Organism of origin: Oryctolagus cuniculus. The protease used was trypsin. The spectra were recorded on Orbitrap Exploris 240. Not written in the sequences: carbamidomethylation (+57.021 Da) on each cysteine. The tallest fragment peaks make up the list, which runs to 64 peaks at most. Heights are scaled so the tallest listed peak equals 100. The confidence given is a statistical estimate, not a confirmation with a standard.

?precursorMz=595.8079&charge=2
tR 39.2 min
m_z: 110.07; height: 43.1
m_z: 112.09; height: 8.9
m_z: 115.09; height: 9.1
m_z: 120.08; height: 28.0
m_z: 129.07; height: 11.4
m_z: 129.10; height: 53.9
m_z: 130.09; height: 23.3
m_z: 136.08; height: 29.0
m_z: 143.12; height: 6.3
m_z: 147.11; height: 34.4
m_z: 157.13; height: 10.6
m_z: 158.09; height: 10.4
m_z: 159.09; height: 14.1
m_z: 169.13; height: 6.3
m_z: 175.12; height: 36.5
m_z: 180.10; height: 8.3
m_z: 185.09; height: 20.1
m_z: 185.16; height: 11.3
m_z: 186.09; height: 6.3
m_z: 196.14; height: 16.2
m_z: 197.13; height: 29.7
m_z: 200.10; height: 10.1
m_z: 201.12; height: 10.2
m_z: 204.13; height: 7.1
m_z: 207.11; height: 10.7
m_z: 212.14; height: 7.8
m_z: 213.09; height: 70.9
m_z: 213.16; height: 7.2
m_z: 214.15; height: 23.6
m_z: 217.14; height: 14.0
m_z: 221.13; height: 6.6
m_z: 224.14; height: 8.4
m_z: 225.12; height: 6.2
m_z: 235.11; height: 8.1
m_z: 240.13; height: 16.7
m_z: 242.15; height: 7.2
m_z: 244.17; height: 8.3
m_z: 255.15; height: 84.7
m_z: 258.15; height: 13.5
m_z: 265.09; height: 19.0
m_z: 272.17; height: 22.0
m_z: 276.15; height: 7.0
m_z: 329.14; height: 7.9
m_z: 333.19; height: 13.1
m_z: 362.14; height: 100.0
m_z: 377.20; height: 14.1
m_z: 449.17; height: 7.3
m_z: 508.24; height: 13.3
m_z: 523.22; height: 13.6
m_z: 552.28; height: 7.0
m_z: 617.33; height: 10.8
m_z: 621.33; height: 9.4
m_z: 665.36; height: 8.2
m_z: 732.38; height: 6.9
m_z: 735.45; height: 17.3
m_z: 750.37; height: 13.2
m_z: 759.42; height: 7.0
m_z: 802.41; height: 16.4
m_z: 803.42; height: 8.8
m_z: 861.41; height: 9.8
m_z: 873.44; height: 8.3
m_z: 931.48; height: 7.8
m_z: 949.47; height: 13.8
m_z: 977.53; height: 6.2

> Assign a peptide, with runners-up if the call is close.
QLAQEIMTEK [0.99]

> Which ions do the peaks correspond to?
129.10 [y(1)-18] | 130.09 [y(1)-17] | 147.11 [y(1)] | 214.15 [a(2)] | 224.14 [b(2)-18] | 225.12 [b(2)-17] | 242.15 [b(2)] | 258.15 [y(2)-18] | 276.15 [y(2)] | 377.20 [y(3)] | 508.24 [y(4)] | 552.28 [b(5)-18] | 621.33 [y(5)] | 665.36 [b(6)-18] | 750.37 [y(6)] | 861.41 [y(7)-17] | 949.47 [y(8)]

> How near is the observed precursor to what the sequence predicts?
A theoretical m/z of 595.8079 puts the error at 0.0 ppm.